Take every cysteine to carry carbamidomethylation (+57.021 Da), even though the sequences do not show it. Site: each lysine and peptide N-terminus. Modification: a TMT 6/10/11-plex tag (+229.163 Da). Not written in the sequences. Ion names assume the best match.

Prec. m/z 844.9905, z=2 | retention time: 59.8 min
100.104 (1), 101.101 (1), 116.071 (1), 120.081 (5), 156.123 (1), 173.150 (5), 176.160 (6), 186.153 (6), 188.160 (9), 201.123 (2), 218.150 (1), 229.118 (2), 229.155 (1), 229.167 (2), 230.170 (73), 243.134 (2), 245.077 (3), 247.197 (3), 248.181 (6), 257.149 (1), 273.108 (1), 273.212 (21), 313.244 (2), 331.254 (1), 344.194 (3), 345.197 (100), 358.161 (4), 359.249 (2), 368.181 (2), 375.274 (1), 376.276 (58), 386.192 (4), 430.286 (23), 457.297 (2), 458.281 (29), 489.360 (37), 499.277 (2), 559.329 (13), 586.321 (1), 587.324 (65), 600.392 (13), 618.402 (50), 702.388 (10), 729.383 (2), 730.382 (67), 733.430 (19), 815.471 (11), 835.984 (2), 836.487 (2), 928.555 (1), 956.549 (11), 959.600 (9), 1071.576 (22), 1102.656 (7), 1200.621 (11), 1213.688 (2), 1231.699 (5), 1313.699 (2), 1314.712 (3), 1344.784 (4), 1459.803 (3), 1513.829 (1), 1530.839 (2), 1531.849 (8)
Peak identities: 376.276 -> y1 | 489.360 -> y2 | 618.402 -> y3 | 733.430 -> y4 | 959.600 -> y6 | 1102.656 -> y7 | 1231.699 -> y8 | 1344.784 -> y9 | 345.197 -> b1 | 458.281 -> b2 | 587.324 -> b3 | 730.382 -> b4 | 956.549 -> b6 | 1071.576 -> b7 | 1200.621 -> b8 | 1313.699 -> b9 | 359.249 -> y1-NH3 | 600.392 -> y3-H2O | 1213.688 -> y8-H2O | 430.286 -> a2 | 559.329 -> a3 | 702.388 -> a4 | 928.555 -> a6 | 835.984 -> prec-H2O 2+ | 201.123 -> internal ID-CO | 229.118 -> internal ID | 229.155 -> internal E(+14.02)I-CO | 243.134 -> internal IE | 245.077 -> internal DE | 257.149 -> internal E(+14.02)I | 273.108 -> internal EE(+14.02) | 358.161 -> internal IDE | 368.181 -> internal IEE(+14.02)-H2O | 386.192 -> internal IEE(+14.02) | 499.277 -> internal IEE(+14.02)I | 230.170 -> tag ion | 836.487 -> prec-H2O 2+ iso1 | 1314.712 -> b9 iso1
Match: DIEE(+14.02)IIDELK (fairly high, 90%)
Formula: C70[13C]8H131N13[15N]2O25 | Calculated monoisotopic mass: 1687.9650 Da | Error: +0.9 ppm | Intensity explained: 86% | Bonds covered: 8 of 9 | Protein match: NADH dehydrogenase [ubiquinone] flavoprotein 2, mitochondrial (Ndufv2, Q9D6J6) | Protein positions: 199-208 | Taxon: Mus musculus | Neutral mass: 1687.966 Da

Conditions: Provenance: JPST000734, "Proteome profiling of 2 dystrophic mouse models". Source species: Mus musculus. The sample: strain: C57BL/6 background; material: tibialis anterior muscle; health: mixed: healthy and Duchenne muscular dystrophy models; time: 80 weeks of age; multiplexed genotypes: wild type, mdx, mdx52 (3 mice each); fraction: IEF fraction 12. Digestion: trypsin. Instrument: Q Exactive, HCD.